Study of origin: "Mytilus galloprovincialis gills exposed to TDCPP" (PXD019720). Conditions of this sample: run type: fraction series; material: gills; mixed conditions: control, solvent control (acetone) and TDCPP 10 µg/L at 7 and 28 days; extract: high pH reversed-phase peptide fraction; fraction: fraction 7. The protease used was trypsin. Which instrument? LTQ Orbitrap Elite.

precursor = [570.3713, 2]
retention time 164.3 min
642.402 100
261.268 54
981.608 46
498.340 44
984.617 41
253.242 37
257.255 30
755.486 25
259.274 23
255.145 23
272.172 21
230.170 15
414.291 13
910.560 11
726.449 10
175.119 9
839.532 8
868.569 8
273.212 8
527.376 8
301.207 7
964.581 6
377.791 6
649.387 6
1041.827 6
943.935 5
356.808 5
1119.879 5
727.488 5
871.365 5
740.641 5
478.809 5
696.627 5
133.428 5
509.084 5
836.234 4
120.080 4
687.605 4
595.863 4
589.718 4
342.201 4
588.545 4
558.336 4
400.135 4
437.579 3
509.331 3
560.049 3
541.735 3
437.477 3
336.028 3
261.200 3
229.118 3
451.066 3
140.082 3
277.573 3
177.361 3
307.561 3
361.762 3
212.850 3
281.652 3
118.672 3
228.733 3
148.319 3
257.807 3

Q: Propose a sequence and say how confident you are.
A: [TMT6plex]-ALLDILPR
Conf.: firm

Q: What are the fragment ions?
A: 175.119: y1+, 272.172: y2+, 498.340: y4+, 726.449: y6+, 839.532: y7+, 301.207: b1+, 414.291: b2+, 527.376: b3+, 642.402: b4+, 755.486: b5+, 868.569: b6+, 255.145: y2-NH3+, 273.212: a1+, 727.488: a5+, 342.201: int LLD, 230.170: intact tag

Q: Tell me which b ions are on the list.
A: b1, b2, b3, b4, b5 and b6.

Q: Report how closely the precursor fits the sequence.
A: Calculated m/z: 570.3711; error: +0.3 ppm.

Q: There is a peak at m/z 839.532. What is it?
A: m/z 839.532, ion y7+, the last 7 residues (LLDILPR), charge 1+.

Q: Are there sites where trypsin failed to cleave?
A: There are none.